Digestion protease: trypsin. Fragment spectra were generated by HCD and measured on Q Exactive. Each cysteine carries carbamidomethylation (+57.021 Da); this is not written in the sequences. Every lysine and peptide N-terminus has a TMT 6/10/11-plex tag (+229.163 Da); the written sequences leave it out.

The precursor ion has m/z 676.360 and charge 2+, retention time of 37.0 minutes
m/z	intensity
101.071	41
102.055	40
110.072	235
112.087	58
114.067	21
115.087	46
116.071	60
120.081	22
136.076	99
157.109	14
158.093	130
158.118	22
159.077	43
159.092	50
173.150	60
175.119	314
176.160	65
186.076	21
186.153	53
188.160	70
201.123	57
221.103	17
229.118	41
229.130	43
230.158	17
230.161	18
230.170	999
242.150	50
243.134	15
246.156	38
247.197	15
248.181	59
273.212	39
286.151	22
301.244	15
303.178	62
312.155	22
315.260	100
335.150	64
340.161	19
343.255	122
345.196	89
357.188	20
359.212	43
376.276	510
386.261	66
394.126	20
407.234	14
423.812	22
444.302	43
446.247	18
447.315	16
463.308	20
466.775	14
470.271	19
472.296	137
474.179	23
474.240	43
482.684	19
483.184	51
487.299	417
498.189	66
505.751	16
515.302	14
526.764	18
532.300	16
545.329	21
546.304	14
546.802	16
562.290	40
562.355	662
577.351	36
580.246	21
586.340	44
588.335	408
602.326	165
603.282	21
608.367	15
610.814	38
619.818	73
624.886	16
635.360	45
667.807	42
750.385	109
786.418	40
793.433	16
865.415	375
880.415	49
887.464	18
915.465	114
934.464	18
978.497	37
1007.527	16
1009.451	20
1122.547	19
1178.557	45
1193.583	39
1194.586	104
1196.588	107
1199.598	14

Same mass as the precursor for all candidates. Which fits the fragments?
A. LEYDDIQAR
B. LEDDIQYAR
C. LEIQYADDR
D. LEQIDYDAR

LEYDDIQAR, option A.

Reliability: almost certain, 99%
Fragment matches:
175.119 y1
246.156 y2
487.299 y4
602.326 y5
880.415 y7
1009.451 y8
343.255 b1
472.296 b2
635.360 b3
750.385 b4
865.415 b5
978.497 b6
157.109 y1-H2O
158.093 y1-NH3
229.130 y2-NH3
357.188 y3-NH3
470.271 y4-NH3
315.260 a1
444.302 a2
394.126 internal-YDD
101.071 immonium Q
102.055 immonium E
112.087 immonium R-NH3
136.076 immonium Y
230.170 cleaved tag